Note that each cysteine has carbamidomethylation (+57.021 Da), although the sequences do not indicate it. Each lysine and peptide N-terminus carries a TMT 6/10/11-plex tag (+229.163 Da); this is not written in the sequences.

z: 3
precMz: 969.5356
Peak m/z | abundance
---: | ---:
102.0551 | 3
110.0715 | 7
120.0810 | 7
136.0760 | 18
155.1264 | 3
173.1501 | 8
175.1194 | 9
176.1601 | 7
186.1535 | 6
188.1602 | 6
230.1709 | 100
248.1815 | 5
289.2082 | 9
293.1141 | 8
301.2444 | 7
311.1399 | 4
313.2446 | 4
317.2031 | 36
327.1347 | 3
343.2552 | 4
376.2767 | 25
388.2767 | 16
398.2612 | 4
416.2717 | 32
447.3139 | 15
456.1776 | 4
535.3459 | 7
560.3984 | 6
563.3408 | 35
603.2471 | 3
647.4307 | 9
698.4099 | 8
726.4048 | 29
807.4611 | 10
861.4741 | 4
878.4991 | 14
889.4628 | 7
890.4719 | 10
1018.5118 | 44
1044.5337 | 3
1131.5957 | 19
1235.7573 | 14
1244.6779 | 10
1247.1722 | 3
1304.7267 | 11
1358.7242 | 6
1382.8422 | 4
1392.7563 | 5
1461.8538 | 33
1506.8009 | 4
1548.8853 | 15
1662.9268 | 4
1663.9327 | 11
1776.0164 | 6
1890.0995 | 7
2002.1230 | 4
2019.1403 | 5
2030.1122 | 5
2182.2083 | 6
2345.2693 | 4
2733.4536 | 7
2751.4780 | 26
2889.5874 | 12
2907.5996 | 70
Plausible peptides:
- SVFYYEILNSPEKACSLAK - 0.99
Elemental formula: C125[13C]12H215N26[15N]3O37S
Calculated monoisotopic mass: 2905.5868 Da
Error: -0.6 ppm
Bonds covered: 17 of 18
Precursor neutral mass: 2905.585 Da
Cleavage: one end was not made by the enzyme
Ion assignments: {"102.0551": "imm. E", "120.0810": "imm. F", "136.0760": "imm. Y", "230.1709": "whole tag", "289.2082": "a1", "293.1141": "YE internal", "311.1399": "FY internal", "317.2031": "b1", "327.1347": "YY internal", "376.2767": "y1", "388.2767": "a2", "398.2612": "b2-H2O", "416.2717": "b2", "447.3139": "y2", "456.1776": "YYE internal", "535.3459": "a3", "560.3984": "y3", "563.3408": "b3", "603.2471": "FYYE internal", "647.4307": "y4", "698.4099": "a4", "726.4048": "b4", "807.4611": "y5", "861.4741": "y6-NH3", "878.4991": "y6", "889.4628": "b5", "1018.5118": "b6", "1131.5957": "b7", "1235.7573": "y7", "1244.6779": "b8", "1358.7242": "b9", "1461.8538": "y9", "1548.8853": "y10", "1662.9268": "y11", "1776.0164": "y12"}

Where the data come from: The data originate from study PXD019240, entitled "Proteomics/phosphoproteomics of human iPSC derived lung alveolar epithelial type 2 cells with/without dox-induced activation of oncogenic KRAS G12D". Sample species: Homo sapiens. The sample: strain: iPSC line with NKX2-1 GFP and SFTPC tdTomato reporters; material: iPSC-derived alveolar epithelial type 2 cells; genotype: doxycycline-inducible KRAS G12D in AAVS1; extract: whole proteome; tmt mix: doxycycline vs vehicle. The proteins were cleaved with trypsin. For these measurements the instrument was Q Exactive HF-X. Fragment m/z values are singly charged equivalents where a charge could be assigned, and as recorded otherwise.